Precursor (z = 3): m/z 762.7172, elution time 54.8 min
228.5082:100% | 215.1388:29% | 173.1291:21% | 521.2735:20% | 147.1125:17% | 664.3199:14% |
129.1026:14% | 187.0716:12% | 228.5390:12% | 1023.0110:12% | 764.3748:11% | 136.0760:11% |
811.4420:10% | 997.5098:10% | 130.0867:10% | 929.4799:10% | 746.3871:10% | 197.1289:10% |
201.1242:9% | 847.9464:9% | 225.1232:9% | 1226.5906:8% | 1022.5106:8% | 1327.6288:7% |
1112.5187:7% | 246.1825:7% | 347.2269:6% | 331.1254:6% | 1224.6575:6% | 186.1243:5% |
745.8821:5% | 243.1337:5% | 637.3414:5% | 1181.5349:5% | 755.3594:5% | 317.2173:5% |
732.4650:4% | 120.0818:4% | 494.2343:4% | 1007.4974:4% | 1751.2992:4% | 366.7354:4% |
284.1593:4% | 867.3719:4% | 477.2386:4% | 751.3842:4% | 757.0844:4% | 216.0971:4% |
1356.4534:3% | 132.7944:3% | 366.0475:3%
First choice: ELGEYGFHEYTEVK[Carbamidomethyl]TVTVK
Certainty: toss-up, 40%
Observed mass: 2285.130 Da
Assigned peaks: 120.0818 Imm-F | 129.1026 y1-H2O | 130.0867 y1-NH3 | 136.0760 Imm-Y | 147.1125 y1 | 215.1388 a2 | 225.1232 b2-H2O | 243.1337 b2 | 246.1825 y2 | 347.2269 y3 | 366.7354 y6^2 | 732.4650 y6 | 847.9464 y14^2 | 929.4799 y15^2 | 1022.5106 y17^2 | 1023.0110 y17^2 iso1

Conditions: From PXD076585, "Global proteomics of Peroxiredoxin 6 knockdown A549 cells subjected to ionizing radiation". Sampled organism(s): Homo sapiens. The sample: strain: A549; material: cells. Protease for the digest: trypsin. How were the spectra acquired? On Orbitrap Exploris 480, using HCD.